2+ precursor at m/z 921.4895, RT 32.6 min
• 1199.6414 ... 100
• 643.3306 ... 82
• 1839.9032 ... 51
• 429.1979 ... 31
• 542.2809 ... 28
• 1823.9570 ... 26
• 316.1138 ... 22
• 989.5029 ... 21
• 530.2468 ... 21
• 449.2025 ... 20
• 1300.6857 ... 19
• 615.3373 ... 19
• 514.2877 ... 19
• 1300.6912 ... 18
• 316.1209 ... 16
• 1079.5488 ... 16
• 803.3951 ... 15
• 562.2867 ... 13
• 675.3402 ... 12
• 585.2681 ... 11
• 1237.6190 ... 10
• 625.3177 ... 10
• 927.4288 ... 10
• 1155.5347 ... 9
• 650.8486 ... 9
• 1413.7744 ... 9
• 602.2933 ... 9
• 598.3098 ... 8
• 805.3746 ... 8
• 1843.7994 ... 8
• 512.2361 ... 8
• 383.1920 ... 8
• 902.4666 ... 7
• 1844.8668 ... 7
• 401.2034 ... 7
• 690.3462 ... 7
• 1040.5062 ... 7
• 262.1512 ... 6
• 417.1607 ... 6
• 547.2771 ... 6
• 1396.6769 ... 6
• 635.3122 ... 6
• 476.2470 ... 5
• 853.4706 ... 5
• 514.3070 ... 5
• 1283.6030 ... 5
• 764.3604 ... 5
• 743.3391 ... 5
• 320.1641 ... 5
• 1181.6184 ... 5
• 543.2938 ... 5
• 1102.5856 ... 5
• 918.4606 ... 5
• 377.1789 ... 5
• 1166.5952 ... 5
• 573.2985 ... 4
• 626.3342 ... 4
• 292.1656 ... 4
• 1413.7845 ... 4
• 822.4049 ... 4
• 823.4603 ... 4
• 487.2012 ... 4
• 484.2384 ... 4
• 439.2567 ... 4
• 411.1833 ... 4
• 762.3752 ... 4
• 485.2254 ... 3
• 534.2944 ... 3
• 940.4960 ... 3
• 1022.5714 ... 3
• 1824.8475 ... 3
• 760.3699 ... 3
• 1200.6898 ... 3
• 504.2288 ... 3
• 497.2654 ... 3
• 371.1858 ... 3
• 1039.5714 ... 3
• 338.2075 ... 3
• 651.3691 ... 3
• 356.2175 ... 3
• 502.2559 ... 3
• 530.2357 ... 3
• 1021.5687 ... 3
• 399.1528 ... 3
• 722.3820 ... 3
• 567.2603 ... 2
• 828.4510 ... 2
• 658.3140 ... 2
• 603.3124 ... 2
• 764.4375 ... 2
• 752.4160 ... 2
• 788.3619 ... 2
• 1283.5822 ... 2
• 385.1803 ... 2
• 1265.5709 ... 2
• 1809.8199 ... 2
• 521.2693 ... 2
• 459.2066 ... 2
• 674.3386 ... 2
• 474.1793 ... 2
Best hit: GEEILTPLSVQQAVDSR 99%
Modifications: none | Chemical formula: C78H132N22O29 | Monoisotopic mass: 1840.9531 Da | Bonds covered: 14 of 16 | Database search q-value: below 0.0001 | Species: Mus musculus | Precursor neutral mass: 1840.964 Da
Fragment assignments: [(262.1512, "y2"), (377.1789, "y3"), (476.2470, "y4"), (547.2771, "y5"), (675.3402, "y6"), (803.3951, "y7"), (902.4666, "y8"), (989.5029, "y9"), (1102.5856, "y10"), (1199.6414, "y11"), (1300.6857, "y12"), (650.8486, "y12++"), (1413.7744, "y13"), (828.4510, "y15++"), (316.1138, "b3"), (429.1979, "b4"), (542.2809, "b5"), (643.3306, "b6"), (853.4706, "b8"), (940.4960, "b9"), (1039.5714, "b10"), (658.3140, "y6-NH3"), (1181.6184, "y11-H2O"), (411.1833, "b4-H2O"), (625.3177, "b6-H2O"), (722.3820, "b7-H2O"), (1021.5687, "b10-H2O"), (401.2034, "a4"), (514.2877, "a5"), (615.3373, "a6"), (338.2075, "internal EIL-H2O"), (356.2175, "internal EIL"), (1022.5714, "b10-H2O 13C")]

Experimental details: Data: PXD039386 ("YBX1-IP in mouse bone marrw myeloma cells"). Sampled organism(s): Mus musculus. Proteins interacting with YBX1 were immunoprecipitated from total lysate of mouse bone marrow myeloma cells using a YBX1 antibody and identified by mass spectrometry. Experimental condition: material: bone marrow myeloma cells; treatment: immunoprecipitation with anti-YBX1 antibody; extract: YBX1 immunoprecipitate, in-gel trypsin digest. Protein digestion was performed with trypsin. The spectra come from Q Exactive HF, and fragmentation was by CID.